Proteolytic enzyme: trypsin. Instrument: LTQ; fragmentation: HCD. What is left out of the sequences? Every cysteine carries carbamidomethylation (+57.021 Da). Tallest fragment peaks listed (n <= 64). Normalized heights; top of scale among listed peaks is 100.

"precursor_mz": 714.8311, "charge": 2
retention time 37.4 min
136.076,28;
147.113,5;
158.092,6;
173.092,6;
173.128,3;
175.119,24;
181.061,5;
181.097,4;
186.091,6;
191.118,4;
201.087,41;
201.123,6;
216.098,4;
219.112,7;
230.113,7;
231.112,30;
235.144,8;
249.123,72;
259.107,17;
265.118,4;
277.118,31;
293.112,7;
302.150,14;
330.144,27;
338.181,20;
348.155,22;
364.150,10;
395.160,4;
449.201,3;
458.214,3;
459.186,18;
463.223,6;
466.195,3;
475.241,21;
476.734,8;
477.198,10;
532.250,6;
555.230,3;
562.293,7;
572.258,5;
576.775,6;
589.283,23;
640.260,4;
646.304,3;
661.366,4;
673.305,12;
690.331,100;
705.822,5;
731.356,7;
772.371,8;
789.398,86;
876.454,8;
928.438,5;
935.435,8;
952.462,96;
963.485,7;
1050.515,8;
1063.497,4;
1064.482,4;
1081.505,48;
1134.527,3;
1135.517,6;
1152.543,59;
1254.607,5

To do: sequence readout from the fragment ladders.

With m/z 714.8311 and charge 2+, the precursor has a neutral mass of 1427.648 Da.

y series (read from the C-terminus; start 19.018, water plus a proton):
y1 175.119: +156.101 = R
y2 338.181: +163.062 = Y
y3 475.241: +137.060 = H
y4 589.283: +114.042 = N
y5 690.331: +101.048 = T
y6 789.398: +99.067 = V
y7 952.462: +163.064 = Y
y8 1081.505: +129.043 = E
y9 1152.543: +71.038 = A
From the last y ion to the whole peptide (MH+): 276.11 = a gap that fits E + F (order open)

b ions: N-terminus first, starting mass one proton (1.007):
b2 277.118: +276.111 = a gap that fits E + F (order open)
b3 348.155: +71.037 = A
b4 477.198: +129.043 = E
b5 640.260: +163.062 = Y

These singly charged ions give only part of the sequence: <gap 276.111>AEYVTNHYR.

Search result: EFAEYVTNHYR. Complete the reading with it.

- EF: calculated 276.111, observed 276.111
The peptide's calculated mass is 1427.647 Da.

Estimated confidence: almost certain, 99%
Fragment matches: 175.119 (y1); 338.181 (y2); 475.241 (y3); 589.283 (y4); 690.331 (y5); 789.398 (y6); 952.462 (y7); 476.734 (y7++); 1081.505 (y8); 1152.543 (y9); 576.775 (y9++); 277.118 (b2); 348.155 (b3); 477.198 (b4); 640.260 (b5); 158.092 (y1-NH3); 458.214 (y3-NH3); 572.258 (y4-NH3); 673.305 (y5-NH3); 772.371 (y6-NH3); 935.435 (y7-NH3); 1063.497 (y8-H2O); 1064.482 (y8-NH3); 532.250 (y8-H2O++); 1134.527 (y9-H2O); 1135.517 (y9-NH3); 259.107 (b2-H2O); 330.144 (b3-H2O); 459.186 (b4-H2O); 249.123 (a2); 449.201 (a4); 705.822 (parent-H2O++); 173.092 (int(AE-CO)); 173.128 (int(VT-CO)); 191.118 (int(FA-CO)); 201.087 (int(AE)); 201.123 (int(VT)); 216.098 (int(TN)); 219.112 (int(FA)); 265.118 (int(EY-CO)); 293.112 (int(EY)); 364.150 (int(AEY)); 136.076 (imm. Y)